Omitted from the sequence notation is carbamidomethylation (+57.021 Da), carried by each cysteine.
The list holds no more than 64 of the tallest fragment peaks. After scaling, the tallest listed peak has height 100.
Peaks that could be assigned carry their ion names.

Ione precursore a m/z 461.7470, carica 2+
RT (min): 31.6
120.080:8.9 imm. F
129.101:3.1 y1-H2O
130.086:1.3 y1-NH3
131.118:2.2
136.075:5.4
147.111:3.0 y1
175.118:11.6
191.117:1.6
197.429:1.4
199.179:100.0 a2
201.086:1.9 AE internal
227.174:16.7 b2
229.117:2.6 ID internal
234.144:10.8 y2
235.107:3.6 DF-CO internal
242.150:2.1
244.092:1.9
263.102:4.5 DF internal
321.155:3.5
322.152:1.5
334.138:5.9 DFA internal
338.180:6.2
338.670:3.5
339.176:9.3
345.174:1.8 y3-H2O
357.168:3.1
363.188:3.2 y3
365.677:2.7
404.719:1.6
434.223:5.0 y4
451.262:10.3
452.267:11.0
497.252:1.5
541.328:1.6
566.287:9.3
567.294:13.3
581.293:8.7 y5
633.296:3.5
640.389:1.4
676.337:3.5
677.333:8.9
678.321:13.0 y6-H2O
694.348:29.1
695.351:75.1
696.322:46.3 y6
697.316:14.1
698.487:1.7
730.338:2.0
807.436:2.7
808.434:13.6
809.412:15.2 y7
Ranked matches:
1. LIDFAESK	confident
Modifications: none | Chemical formula: C42H67N9O14 | Theoretical neutral mass: 921.4807 Da | Mass error: -1.4 ppm | Backbone bonds with an ion: 7 of 7 | Source protein: Germinal center kinase 3 (gck-3, G5EEN4) | Taxon: Caenorhabditis elegans | Neutral mass: 921.479 Da | Stretches of unproven order: none

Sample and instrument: This one is from Caenorhabditis elegans. Sample details: material: embryos; treatment: heat stress (26 °C); extract: GFP-Trap immunoprecipitation. The proteins had been digested by trypsin. The peptide ions were fragmented by HCD; the mass spectrometer was Orbitrap Exploris 480.